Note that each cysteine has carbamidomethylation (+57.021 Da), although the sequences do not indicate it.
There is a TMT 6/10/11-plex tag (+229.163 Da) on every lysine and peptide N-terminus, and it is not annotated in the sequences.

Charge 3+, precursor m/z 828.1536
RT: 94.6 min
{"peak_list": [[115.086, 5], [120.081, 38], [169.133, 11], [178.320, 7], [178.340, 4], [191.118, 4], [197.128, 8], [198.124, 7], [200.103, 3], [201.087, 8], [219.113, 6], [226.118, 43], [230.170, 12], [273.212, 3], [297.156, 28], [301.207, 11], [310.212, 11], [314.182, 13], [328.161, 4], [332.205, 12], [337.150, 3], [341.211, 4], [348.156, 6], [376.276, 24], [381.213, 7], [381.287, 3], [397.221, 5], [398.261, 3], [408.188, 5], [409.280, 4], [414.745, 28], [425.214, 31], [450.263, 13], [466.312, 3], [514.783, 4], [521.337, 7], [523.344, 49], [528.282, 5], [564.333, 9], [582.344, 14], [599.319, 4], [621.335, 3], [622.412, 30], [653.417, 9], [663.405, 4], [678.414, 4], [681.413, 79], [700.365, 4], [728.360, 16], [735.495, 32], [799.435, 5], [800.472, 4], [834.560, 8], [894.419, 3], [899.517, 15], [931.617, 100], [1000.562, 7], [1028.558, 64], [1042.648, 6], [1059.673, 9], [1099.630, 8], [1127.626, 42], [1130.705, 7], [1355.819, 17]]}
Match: APPSVFAEVPQAQPVLVFK
Conf.: almost certain
Mass error: -0.5 ppm; Intensity explained: 85%; From protein: Aspartate aminotransferase, cytoplasmic (GOT1, P17174); Residues: 2-20; Species: Homo sapiens
Fragment assignments: 931.617 = y6, 681.413 = b5, 1028.558 = b8, 523.344 = y2, 226.118 = PQ internal, 1127.626 = b9, 120.081 = immonium F, 735.495 = y4, 425.214 = PQAQ internal, 622.412 = y3, 297.156 = PQA internal, 376.276 = y1, 1355.819 = y10, 899.517 = b7, 582.344 = b4, 230.170 = cleaved tag, 169.133 = VP-CO internal, 301.207 = b1, 310.212 = PVL internal, 564.333 = b4-H2O, 1059.673 = y7, 653.417 = a5, 201.087 = AE internal, 197.128 = VP internal, 834.560 = y5, 1099.630 = a9, 1130.705 = y8, 1000.562 = a8, 198.124 = PQ-CO internal, 381.213 = PPSV internal, 348.156 = FAE internal, 1042.648 = y7-NH3, 219.113 = FA internal, 528.282 = PPSVF internal, 678.414 = y10^2, 599.319 = PPSVFA internal, 191.118 = FA-CO internal, 663.405 = b5-H2O, 409.280 = PVLV internal, 328.161 = QAQ internal, 398.261 = b2, 273.212 = a1, 621.335 = PQAQPV internal, 466.312 = y6^2, 200.103 = QA internal

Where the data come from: Material from Homo sapiens was analysed. Sample details: material: cultured cells. Proteins were cut into peptides with trypsin. The measurements used Orbitrap Fusion Lumos as the mass spectrometer and HCD for fragmentation.